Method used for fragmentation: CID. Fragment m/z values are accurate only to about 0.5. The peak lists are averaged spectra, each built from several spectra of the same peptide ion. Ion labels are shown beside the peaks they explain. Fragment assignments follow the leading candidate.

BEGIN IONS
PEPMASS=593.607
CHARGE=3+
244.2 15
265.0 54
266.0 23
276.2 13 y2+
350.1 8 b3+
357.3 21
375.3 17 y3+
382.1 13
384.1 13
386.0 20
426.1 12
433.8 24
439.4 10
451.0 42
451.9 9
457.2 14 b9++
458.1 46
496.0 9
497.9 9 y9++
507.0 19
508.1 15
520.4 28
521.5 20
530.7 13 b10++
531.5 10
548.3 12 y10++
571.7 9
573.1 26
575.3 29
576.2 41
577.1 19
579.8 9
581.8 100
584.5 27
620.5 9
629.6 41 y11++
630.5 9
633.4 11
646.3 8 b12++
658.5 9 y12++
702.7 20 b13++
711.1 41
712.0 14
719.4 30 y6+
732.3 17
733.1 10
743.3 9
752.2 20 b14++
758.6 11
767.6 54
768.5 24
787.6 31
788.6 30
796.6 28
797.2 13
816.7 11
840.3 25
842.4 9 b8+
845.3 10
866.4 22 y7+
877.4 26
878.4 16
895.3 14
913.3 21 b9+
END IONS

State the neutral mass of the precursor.
Applying (m/z − 1.00728) × 3 yields 1777.799 Da.

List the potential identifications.
1) EGYNGYTGAFQCLVEK (firm)

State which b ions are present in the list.
b3, b8, b9, b10, b12, b13 and b14.

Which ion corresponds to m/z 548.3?
The peak at m/z 548.3 comes from y10++, that is, the last 10 residues (TGAFQCLVEK), charge 2+.